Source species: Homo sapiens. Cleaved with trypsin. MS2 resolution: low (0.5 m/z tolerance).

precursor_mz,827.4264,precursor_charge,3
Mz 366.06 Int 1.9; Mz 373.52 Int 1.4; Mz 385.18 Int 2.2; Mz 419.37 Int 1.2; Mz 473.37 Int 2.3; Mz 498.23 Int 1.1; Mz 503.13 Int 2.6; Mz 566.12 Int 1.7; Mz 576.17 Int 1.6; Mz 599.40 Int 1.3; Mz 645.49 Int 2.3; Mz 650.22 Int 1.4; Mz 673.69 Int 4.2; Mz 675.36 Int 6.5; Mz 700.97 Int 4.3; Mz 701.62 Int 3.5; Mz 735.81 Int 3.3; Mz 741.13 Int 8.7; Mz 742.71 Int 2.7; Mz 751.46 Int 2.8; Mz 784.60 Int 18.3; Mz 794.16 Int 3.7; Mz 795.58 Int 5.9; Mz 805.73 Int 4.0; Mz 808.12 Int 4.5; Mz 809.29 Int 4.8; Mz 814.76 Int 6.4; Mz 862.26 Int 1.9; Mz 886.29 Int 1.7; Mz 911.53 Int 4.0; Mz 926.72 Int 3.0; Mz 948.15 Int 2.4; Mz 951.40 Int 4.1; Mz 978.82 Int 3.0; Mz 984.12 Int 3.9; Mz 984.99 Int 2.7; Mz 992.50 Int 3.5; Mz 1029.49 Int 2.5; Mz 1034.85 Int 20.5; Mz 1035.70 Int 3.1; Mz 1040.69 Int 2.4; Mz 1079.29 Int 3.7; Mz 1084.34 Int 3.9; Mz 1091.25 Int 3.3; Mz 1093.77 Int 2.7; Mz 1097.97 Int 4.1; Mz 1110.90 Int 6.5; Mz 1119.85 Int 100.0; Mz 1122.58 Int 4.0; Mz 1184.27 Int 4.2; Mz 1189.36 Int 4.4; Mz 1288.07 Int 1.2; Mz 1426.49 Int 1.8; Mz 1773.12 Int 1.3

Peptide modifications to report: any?
No, nothing to report.

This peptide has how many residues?
Number of residues: 20.

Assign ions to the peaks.
| m/z | ion |
|---|---|
| 675.36 | y5 |
| 951.40 | y7 +LY |
| 1079.29 | y8 +Q |
| 926.72 | y14++ |
| 984.12 | y15++ +D |
| 1034.85 | y16++ +T |
| 1091.25 | y17++ +L |
| 1119.85 | y18++ +G |
| 1184.27 | y19++ +E |
| 701.62 | b12++ |
| 385.18 | a4 |

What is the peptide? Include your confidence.
LEGLTDEINFLRQLYEEEIR
Estimated confidence: very strong

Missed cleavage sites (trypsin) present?
1, after R12.

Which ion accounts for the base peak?
Identity of m/z 1119.85: y18++ - the last 18 residues (GLTDEINFLRQLYEEEIR), charge 2+.

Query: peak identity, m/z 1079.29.
The peak at m/z 1079.29 belongs to y8, i.e. the last 8 residues (QLYEEEIR), charge 1+.